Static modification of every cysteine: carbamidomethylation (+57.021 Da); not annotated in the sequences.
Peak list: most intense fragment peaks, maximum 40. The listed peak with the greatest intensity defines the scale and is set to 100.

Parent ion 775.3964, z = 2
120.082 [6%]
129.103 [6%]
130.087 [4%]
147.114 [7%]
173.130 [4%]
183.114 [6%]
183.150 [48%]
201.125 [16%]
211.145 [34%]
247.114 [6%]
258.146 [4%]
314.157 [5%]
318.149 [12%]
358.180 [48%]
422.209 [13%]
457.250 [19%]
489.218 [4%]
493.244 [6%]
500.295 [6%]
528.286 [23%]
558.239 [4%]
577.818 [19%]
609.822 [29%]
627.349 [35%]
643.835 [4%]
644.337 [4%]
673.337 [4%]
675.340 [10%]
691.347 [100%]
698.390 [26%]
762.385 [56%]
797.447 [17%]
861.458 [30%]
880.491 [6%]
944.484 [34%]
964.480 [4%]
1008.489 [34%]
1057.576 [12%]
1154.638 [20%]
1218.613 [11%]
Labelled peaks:
y1 +K	147.114
y3 +M(+15.99)Q	422.209
y4 +A	493.244
y6 +PT	691.347
y7 +A	762.385
y8 +V	861.458
y9 +M(+15.99)	1008.489
y11 +PI	1218.613
y11++	609.822
y12++ +M	675.340
b2 +IS	201.125
y1-H2O	129.103
y1-NH3	130.087
y2-NH3	258.146
y6-CH4SO	627.349
y6-H2O	673.337
y7-CH4SO	698.390
y10-CH4SO	1057.576
y11-CH4SO++	577.818
b2-H2O	183.114
b3-H2O	314.157
a2	173.130
int PI-CO	183.150
int PI	211.145
int M(+15.99)V	247.114
int M(+15.99)VA	318.149
int PIM(+15.99)	358.180
int PIM(+15.99)V	457.250
int PIM(+15.99)VA	528.286
ID: ISMPIM(+15.99)VAPTAM(+15.99)QK (99%)
Mods: oxidation on M6 and oxidation on M12
Chemical formula: C66H116N16O20S3
Theoretical neutral mass: 1548.7714 Da
Mass error: +4.4 ppm
Matched intensity: 85%

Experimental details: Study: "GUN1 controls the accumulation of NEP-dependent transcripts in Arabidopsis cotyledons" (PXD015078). Organism of origin: Arabidopsis thaliana. Recorded for this sample: strain: Col-0; genotype: wild type; material: seedlings (cotyledons); treatment: none (no lincomycin); time: 6 days after sowing; extract: soluble protein fraction. Digestion: trypsin. The peptides were measured on Q Exactive.